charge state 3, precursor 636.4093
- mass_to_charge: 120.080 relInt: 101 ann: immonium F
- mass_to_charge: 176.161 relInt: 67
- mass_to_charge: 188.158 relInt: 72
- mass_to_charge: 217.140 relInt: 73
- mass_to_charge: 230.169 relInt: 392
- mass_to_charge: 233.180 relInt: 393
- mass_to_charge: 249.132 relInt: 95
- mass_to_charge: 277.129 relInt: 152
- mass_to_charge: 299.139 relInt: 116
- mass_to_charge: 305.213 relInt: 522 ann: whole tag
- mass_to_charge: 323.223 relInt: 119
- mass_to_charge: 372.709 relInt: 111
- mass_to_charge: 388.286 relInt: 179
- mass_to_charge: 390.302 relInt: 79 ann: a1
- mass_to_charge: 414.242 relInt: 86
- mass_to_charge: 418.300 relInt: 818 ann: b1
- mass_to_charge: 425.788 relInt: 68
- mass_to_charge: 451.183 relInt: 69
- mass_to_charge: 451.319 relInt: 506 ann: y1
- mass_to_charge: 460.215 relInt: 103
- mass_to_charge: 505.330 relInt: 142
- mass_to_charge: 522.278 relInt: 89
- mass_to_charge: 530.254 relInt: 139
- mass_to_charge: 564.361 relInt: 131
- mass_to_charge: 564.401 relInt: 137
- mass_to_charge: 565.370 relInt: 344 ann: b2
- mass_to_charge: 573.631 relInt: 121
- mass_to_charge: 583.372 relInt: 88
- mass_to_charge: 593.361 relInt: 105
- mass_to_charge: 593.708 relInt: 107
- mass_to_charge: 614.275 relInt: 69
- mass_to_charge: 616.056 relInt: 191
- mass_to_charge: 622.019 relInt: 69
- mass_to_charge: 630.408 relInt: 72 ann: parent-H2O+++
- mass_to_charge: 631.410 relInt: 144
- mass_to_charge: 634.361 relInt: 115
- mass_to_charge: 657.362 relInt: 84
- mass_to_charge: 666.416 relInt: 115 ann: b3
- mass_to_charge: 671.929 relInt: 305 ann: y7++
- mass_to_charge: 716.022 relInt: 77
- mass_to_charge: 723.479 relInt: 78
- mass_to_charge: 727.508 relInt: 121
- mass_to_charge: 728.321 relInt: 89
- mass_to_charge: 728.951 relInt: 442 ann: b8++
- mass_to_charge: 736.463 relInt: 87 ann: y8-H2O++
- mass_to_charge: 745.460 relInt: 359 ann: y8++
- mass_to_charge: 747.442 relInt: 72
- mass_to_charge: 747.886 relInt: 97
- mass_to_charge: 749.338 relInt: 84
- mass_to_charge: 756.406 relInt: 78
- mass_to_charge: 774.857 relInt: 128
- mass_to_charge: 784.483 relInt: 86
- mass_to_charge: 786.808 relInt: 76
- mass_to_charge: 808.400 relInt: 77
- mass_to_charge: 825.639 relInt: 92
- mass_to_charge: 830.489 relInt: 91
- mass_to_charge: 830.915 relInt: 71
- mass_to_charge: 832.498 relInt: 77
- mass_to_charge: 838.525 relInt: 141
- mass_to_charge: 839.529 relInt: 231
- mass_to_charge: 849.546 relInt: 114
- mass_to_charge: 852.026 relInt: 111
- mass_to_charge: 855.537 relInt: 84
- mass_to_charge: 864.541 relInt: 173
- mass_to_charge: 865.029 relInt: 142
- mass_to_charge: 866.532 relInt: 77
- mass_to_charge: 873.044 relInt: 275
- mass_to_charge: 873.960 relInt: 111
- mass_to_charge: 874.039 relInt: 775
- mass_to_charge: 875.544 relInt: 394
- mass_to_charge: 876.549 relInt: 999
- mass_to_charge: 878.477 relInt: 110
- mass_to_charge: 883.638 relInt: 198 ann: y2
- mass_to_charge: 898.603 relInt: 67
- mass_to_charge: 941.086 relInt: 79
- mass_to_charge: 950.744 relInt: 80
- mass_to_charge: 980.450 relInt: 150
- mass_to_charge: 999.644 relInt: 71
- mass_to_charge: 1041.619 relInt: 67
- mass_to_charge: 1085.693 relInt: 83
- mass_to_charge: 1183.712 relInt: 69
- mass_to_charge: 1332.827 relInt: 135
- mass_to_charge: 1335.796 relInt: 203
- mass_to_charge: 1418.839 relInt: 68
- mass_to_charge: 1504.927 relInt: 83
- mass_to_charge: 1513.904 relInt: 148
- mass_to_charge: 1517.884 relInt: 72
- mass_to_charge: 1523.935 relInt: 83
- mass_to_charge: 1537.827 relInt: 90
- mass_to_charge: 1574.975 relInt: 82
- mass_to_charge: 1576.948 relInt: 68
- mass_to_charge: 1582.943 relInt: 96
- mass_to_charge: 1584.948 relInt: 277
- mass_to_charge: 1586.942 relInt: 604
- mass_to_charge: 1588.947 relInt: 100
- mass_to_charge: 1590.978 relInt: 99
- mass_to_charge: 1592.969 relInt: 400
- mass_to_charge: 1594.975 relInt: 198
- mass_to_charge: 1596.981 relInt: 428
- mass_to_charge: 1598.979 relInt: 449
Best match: [TMTpro]-LFTSTGLK[TMTpro]K[TMTpro] - 70%; alternatively [TMTpro]-LFTAK[TMTpro]MRK[TMTpro] - 30%
More than one sequence is compatible with the scan.
Observed mass: 1906.206 Da

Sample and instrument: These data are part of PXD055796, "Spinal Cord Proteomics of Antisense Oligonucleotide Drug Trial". Organism(s): Homo sapiens. Recorded for this sample: run type: fraction series; material: spinal cord tissue; extract: high-pH reversed-phase peptide fraction; fraction: 60. Proteins were proteolysed with trypsin. Instrument: Orbitrap Astral, HCD.